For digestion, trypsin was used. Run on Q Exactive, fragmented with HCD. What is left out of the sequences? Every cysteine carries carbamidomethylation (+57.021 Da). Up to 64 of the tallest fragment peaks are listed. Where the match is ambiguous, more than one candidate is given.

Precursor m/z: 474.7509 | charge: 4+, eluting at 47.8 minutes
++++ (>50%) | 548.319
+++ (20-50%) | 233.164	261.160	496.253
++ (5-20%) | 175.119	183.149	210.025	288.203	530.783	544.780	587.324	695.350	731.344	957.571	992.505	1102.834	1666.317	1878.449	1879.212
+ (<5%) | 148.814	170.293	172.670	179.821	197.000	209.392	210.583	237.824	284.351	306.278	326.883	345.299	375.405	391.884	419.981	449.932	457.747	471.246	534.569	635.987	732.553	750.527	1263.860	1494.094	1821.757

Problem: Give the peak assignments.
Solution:
| m/z | ion |
|---|---|
| 548.319 | y4 |
| 233.164 | a2 |
| 261.160 | b2 |
| 496.253 | b8^2+ |
| 544.780 | b9^2+ |
| 288.203 | y2 |
| 175.119 | y1 |
| 695.350 | y5 |

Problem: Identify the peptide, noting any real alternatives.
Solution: LFLLDHHDPIM(+15.99)PYLR
Confidence: high
Next best: nothing close